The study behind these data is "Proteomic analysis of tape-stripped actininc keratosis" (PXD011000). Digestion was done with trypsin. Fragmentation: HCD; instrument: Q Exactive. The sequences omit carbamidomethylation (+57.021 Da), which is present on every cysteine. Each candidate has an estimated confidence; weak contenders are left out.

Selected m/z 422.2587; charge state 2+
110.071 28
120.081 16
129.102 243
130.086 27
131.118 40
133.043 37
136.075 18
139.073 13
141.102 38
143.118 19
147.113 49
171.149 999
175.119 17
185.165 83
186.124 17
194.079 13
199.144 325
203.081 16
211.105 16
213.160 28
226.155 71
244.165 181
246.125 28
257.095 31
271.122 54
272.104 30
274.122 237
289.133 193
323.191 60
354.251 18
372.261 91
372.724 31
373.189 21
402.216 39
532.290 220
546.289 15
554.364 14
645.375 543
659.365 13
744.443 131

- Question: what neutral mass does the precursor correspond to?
  The m/z less the proton mass (1.00728), all multiplied by 2, is 842.503 Da.

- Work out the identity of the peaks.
  129.10 (y_1-H2O), 130.09 (y_1-NH3), 133.04 (imm C(cam)), 147.11 (y_1), 171.15 (a_2), 185.17 (VI-CO internal), 199.14 (b_2), 213.16 (VI internal), 226.16 (y_2-H2O), 244.17 (y_2), 246.13 (IC-CO internal), 274.12 (IC internal), 289.13 (CK internal), 323.19 (y_5²⁺), 354.25 (y_3-H2O), 372.26 (y_3), 372.72 (y_6²⁺), 373.19 (VIC internal), 402.22 (ICK internal), 532.29 (y_4), 645.38 (y_5), 744.44 (y_6)

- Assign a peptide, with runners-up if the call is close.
  VVICKPK - near certain